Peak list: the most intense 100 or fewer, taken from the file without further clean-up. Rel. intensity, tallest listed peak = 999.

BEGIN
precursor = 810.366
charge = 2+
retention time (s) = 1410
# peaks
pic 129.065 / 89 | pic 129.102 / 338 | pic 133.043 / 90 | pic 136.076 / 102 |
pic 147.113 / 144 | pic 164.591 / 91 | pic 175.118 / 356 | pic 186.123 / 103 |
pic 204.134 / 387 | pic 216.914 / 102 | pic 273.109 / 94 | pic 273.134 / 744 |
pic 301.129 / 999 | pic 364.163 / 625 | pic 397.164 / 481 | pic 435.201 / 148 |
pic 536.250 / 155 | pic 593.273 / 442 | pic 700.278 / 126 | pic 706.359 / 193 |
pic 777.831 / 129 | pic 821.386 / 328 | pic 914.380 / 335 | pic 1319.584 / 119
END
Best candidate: HYNGNNVDLGTAC[Carbamidomethyl]GK, almost certain, 99%
Modifications: carbamidomethylation on C13
Elemental formula: C66H102N22O24S
Monoisotopic mass: 1618.7158 Da
Cleavages seen: 10 of 14
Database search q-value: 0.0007
Precursor neutral mass: 1618.717 Da
Fragment assignments: 129.102: y1-H2O, 133.043: C(cam) immonium, 136.076: Y immonium, 147.113: y1, 186.123: y2-H2O, 204.134: y2, 273.134: a2, 301.129: b2, 364.163: y3, 397.164: b3-H2O, 435.201: y4, 536.250: y5, 593.273: y6, 700.278: b6, 706.359: y7, 821.386: y8, 914.380: b8, 1319.584: y13

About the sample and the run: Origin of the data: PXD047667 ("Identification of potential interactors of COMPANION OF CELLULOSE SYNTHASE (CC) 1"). The sample derives from Arabidopsis thaliana. Recorded for this sample: material: seedlings; time: 10 days growth; medium: liquid half-strength Murashige and Skoog with 1% sucrose; extract: microsomal fraction, anti-GFP immunoprecipitation. Proteolysis was carried out with trypsin. The spectra come from Q Exactive HF, and fragmentation was by HCD.